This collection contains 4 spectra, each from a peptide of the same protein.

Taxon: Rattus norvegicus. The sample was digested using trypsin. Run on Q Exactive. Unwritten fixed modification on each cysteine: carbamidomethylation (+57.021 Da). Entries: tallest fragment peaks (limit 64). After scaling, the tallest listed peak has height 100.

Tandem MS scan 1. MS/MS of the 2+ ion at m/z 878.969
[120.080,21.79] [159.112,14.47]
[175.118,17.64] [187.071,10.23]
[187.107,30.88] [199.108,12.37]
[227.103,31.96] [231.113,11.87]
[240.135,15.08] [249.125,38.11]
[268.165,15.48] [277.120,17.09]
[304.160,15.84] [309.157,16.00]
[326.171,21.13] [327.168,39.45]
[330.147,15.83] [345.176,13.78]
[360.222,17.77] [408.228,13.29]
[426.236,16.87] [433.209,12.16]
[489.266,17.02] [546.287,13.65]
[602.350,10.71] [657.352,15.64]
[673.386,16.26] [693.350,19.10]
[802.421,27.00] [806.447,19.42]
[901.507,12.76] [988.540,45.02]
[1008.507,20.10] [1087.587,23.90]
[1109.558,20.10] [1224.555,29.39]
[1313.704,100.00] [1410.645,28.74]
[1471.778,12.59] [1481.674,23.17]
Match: VSVGTPEVSVEALEGGVK [99%]
Fragment ions: 1313.70 y13; 988.54 y10; 227.10 int(PE); 187.11 b2; 802.42 y8; 1087.59 y11; 326.17 int(PEV); 360.22 y4; 489.27 y5; 426.24 b5-H2O; 673.39 y7; 657.35 y13++; 268.17 b3-H2O; 159.11 a2; 345.18 int(SVGT); 901.51 y9; 1471.78 y15; 199.11 int(TP); 602.35 y6; 187.07 int(EG)

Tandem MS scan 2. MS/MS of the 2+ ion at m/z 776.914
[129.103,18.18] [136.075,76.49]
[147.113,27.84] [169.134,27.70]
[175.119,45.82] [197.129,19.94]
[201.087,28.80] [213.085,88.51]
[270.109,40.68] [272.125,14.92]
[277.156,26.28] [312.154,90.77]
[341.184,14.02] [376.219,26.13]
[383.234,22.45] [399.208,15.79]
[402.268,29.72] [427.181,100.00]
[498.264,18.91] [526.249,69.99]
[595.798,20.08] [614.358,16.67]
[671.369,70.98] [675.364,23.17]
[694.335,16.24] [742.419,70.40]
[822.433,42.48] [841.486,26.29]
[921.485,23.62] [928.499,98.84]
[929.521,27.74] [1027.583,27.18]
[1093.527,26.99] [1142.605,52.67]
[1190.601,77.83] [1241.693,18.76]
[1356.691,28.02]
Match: VPDVDVSVAGPDAALK [99%]
Fragment ions: 427.18 int(PDVD); 928.50 y10; 312.15 b3; 213.09 int(PD); 671.37 y7; 742.42 y8; 526.25 b5; 1142.61 y12; 270.11 int(GPD); 402.27 y4; 1356.69 y14; 147.11 y1; 169.13 a2; 1027.58 y11; 841.49 y9; 921.49 b10-H2O; 197.13 b2; 1241.69 y13; 129.10 y1-H2O; 614.36 y6; 694.34 b7-H2O

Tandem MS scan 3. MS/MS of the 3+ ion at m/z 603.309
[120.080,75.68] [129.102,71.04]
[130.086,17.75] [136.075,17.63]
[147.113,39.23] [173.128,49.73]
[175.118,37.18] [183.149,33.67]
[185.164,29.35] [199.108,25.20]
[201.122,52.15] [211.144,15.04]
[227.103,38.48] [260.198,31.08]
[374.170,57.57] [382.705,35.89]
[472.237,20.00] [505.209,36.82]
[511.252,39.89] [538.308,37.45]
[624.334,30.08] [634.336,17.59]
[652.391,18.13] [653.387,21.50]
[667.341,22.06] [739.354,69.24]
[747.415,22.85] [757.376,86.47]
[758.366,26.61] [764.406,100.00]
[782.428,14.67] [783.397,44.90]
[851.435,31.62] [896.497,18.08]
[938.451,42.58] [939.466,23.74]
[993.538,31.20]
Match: EGVKDIDISSPEFMIK [99%]
Fragment ions: 764.41 y6; 757.38 b7; 120.08 immonium F; 129.10 y1-H2O; 739.35 b7-H2O; 374.17 int(PEF); 201.12 int(IS); 173.13 int(IS-CO); 938.45 y8; 511.25 b5-H2O; 147.11 y1; 227.10 int(PE); 538.31 y4; 505.21 int(PEFM); 382.71 y6++; 851.44 y7; 260.20 y2; 624.33 b6-H2O; 199.11 b4-NH3++; 939.47 b9-H2O; 667.34 y5; 130.09 y1-NH3

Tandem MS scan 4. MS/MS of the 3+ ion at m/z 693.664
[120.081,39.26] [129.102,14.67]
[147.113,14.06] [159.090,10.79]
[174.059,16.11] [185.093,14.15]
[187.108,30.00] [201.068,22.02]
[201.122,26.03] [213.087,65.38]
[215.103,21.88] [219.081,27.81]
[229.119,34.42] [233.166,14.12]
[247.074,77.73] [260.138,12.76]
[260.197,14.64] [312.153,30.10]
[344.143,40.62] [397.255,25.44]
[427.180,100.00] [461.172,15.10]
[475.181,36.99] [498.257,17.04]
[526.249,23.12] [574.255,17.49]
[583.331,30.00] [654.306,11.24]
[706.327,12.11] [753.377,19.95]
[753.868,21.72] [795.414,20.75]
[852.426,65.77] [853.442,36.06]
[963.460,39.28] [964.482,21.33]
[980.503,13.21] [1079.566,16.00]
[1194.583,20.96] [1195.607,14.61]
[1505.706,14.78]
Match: MDIDVPDVDVQGPDWHLK [99%]
Fragment ions: 427.18 int(DVPD); 247.07 b2; 852.43 y7; 213.09 int(PD); 344.14 int(DID); 963.46 y8-NH3; 475.18 b4; 229.12 int(DI); 312.15 int(DVP); 187.11 int(DV-CO); 583.33 y4; 219.08 a2; 201.12 int(DI-CO); 397.26 y3; 526.25 int(PDVDV); 215.10 int(DV); 1194.58 y10; 795.41 y6; 753.38 y13++; 574.26 b5; 1079.57 y9; 129.10 y1-H2O; 260.20 y2; 185.09 int(PD-CO); 147.11 y1; 980.50 y8; 654.31 int(PDVDVQ); 159.09 immonium W

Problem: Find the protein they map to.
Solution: AHNAK nucleoprotein (Ahnak, A0ABK0LFP9).